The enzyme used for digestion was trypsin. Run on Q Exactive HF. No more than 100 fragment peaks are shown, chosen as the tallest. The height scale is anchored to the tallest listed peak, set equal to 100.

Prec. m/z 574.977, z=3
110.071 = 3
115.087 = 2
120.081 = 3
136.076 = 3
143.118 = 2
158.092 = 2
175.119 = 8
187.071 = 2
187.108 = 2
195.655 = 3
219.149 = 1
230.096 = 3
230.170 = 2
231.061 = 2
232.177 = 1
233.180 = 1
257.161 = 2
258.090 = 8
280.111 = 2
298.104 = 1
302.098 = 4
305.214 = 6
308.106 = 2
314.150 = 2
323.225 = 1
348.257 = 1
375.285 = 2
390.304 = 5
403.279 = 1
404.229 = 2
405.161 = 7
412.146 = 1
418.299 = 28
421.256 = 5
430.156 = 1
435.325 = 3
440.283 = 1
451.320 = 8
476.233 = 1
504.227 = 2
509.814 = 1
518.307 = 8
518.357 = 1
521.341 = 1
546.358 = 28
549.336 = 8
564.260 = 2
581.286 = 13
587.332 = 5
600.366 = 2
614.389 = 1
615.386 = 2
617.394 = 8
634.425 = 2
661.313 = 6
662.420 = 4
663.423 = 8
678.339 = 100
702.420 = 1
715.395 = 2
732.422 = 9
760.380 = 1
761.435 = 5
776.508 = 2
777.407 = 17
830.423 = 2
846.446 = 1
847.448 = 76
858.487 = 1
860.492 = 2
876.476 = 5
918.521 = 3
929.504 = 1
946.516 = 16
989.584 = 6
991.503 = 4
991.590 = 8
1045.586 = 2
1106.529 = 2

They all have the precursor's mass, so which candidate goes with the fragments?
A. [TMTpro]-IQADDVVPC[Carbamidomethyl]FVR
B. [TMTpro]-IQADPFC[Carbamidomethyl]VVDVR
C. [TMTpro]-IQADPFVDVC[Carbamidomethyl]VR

Option A: [TMTpro]-IQADDVVPC[Carbamidomethyl]FVR. The matched b and y ions number 15 for A, 7 for B and 7 for C.

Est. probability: 99%
Fragment annotation: 175.119 (y1), 421.256 (y3), 581.286 (y4), 678.339 (y5), 777.407 (y6), 876.476 (y7), 991.503 (y8), 1106.529 (y9), 418.299 (b1), 546.358 (b2), 617.394 (b3), 732.422 (b4), 847.448 (b5), 946.516 (b6), 1045.586 (b7), 158.092 (y1-NH3), 257.161 (y2-NH3), 404.229 (y3-NH3), 564.260 (y4-NH3), 661.313 (y5-NH3), 760.380 (y6-NH3), 600.366 (b3-NH3), 715.395 (b4-NH3), 830.423 (b5-NH3), 390.304 (a1), 518.357 (a2), 918.521 (a6), 187.071 (internal AD), 230.096 (internal PC[Carbamidomethyl]-CO), 231.061 (internal DD), 258.090 (internal PC[Carbamidomethyl]), 280.111 (internal C[Carbamidomethyl]F-CO), 302.098 (internal ADD), 308.106 (internal C[Carbamidomethyl]F), 405.161 (internal PC[Carbamidomethyl]F), 430.156 (internal QADD), 504.227 (internal VPC[Carbamidomethyl]F), 120.081 (imm(F)), 305.214 (intact tag)